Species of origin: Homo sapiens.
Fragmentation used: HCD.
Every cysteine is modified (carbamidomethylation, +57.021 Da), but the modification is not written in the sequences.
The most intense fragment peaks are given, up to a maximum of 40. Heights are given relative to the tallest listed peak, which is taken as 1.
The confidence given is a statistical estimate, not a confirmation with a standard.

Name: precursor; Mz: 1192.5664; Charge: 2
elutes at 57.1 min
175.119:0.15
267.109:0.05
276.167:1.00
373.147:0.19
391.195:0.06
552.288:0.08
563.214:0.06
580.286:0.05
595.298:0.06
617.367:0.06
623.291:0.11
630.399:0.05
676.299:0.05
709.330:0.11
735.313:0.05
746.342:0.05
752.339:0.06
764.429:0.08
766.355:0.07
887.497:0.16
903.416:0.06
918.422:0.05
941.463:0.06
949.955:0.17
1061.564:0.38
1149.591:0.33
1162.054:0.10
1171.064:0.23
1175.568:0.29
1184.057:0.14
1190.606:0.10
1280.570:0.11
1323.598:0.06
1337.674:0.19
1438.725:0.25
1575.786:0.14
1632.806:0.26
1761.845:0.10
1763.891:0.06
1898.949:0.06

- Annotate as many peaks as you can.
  {"y1": 175.119, "y2": 276.167, "y3": 391.195, "y5": 617.367, "y6": 764.429, "y9": 1061.564, "y10": 1190.606, "y11": 1337.674, "y12": 1438.725, "y13": 1575.786, "y14": 1632.806, "y15": 1761.845, "y16 2+": 949.955, "b4": 373.147, "b6": 623.291, "b7": 752.339, "b14 2+": 746.342, "b7-NH3": 735.313, "a6": 595.298, "precursor-NH3 2+": 1184.057, "internal HE": 267.109}

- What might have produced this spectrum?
  (carb)-SGQGLHEGHTFEPAEFIIDTR
Probability: 99%
Other candidates: n/a

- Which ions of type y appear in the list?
  y1, y2, y3, y5, y6, y9, y10, y11, y12, y13, y14, y15 and y16.

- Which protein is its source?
  Filamin-A (FLNA, P21333), residues 2053 to 2073.

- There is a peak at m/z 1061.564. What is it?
  Ion y9 is the peak at m/z 1061.564: the last 9 residues (PAEFIIDTR), charge 1+.

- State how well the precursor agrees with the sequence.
  Theoretical m/z = 1192.5669, thus error = -0.4 ppm.